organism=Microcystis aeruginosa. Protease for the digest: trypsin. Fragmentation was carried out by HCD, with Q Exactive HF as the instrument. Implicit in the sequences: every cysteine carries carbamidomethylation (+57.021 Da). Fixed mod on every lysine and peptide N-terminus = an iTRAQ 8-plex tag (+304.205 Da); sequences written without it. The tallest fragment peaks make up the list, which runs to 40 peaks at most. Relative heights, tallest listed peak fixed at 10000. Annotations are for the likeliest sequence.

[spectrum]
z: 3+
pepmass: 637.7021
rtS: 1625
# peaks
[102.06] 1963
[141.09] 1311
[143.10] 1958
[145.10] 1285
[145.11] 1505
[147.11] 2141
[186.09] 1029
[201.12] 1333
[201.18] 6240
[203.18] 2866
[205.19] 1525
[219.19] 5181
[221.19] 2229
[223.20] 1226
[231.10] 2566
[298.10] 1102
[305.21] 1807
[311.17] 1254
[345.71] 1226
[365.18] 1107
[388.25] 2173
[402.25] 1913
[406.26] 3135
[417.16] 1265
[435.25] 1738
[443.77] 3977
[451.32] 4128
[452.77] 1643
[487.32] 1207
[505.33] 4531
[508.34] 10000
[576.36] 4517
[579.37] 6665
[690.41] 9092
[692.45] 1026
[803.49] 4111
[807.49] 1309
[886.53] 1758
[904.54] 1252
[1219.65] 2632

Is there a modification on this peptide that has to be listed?
Modifications to report: none.

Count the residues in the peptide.
The peptide is 13 residues long.

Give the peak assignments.
451.32 y1
508.34 y2
579.37 y3
807.49 y5
406.26 b1
505.33 b2
576.36 b3
690.41 b4
803.49 b5
904.54 b6
1219.65 b9
487.32 b2-H2O
886.53 b6-H2O
186.09 internal AN
231.10 internal TE
417.16 internal TEAD
102.06 imm E
305.21 cleaved tag

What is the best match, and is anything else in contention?
TVANLTEADLAGK
Probability: 0.99

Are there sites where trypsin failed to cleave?
None present.

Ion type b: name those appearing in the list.
b1, b2, b3, b4, b5, b6 and b9.

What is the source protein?
Phosphoglycerate kinase (pgk, B0JT86), residues 5 to 17.